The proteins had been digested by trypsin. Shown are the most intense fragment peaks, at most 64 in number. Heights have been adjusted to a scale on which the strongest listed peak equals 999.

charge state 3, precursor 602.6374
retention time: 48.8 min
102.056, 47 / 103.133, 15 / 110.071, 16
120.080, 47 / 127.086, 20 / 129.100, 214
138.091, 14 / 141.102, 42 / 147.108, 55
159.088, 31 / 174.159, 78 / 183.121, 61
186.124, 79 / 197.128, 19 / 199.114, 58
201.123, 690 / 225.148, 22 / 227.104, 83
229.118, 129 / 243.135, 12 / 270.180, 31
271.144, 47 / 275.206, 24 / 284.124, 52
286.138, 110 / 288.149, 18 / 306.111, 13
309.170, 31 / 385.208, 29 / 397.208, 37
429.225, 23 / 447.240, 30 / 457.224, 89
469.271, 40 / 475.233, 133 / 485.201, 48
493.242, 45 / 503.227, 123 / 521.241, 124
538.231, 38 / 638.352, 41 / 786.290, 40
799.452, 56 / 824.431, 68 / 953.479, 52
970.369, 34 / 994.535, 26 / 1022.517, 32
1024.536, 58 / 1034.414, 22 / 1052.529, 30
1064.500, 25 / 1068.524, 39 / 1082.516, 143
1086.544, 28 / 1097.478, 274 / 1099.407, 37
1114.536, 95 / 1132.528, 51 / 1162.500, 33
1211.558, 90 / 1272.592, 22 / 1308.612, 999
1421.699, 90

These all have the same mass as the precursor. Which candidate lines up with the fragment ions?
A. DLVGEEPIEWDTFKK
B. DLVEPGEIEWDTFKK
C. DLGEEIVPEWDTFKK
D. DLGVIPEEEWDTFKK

Select D (DLGVIPEEEWDTFKK).

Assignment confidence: firm
Annotated peaks: 102.06 imm E; 120.08 imm F; 201.12 a2; 227.10 int PE; 229.12 b2; 270.18 int LGV; 275.21 y2; 286.14 b3; 385.21 b4; 638.35 y5; 786.29 int PEEEWD; 824.43 y6; 953.48 y7; 1064.50 y8-H2O; 1082.52 y8; 1211.56 y9; 1308.61 y10; 1421.70 y11